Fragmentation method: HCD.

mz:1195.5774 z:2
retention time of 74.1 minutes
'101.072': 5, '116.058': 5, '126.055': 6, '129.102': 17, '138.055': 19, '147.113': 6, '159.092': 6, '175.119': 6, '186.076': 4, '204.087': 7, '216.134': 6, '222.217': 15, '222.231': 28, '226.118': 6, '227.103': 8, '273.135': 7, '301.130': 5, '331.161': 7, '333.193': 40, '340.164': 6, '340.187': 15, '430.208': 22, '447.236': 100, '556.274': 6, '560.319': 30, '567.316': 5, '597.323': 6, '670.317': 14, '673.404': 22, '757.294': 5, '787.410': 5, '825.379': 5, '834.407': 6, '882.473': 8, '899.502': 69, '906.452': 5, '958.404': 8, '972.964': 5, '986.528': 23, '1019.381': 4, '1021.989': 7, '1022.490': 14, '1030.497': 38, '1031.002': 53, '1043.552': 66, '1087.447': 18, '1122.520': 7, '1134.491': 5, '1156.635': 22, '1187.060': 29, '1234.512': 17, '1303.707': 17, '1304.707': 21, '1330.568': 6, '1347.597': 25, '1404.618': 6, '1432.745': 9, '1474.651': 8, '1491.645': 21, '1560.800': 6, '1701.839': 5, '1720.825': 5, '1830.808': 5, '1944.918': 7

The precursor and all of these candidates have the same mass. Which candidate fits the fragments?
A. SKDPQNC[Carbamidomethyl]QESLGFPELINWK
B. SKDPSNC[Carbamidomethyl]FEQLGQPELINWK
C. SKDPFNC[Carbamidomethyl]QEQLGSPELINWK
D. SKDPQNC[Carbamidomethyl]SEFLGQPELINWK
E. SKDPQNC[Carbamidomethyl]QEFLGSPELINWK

Candidate E, SKDPQNC[Carbamidomethyl]QEFLGSPELINWK. Per candidate, the matched b and y ions number 20 for A, 12 for B, 19 for C, 16 for D and 25 for E.

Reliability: 99%
Fragment assignments: y1+ (147.113), y2+ (333.193), y3+ (447.236), y4+ (560.319), y5+ (673.404), y7+ (899.502), y8+ (986.528), y9+ (1043.552), y10+ (1156.635), y11+ (1303.707), y12+ (1432.745), y13+ (1560.800), y14+ (1720.825), y17++ (1030.497), b2+ (216.134), b3+ (331.161), b5+ (556.274), b6+ (670.317), b8+ (958.404), b9+ (1087.447), b10+ (1234.512), b11+ (1347.597), b12+ (1404.618), b13+ (1491.645), b19++ (1122.520), y1-H2O+ (129.102), y3-NH3+ (430.208), y7-NH3+ (882.473), y16-H2O+ (1944.918), y16-H2O++ (972.964), y17-NH3++ (1021.989), b11-NH3+ (1330.568), precursor-NH3++ (1187.060), internal-PQ (226.118), internal-PE (227.103), internal-NW-CO (273.135), internal-NW (301.130), internal-PQN (340.164), internal-PEL (340.187), internal-PELIN (567.316), internal-PQNC[Carbamidomethyl]QE (757.294), immonium Q (101.072), immonium W (159.092), y17-NH3++ iso1 (1022.490), y17++ iso1 (1031.002), y11+ iso1 (1304.707)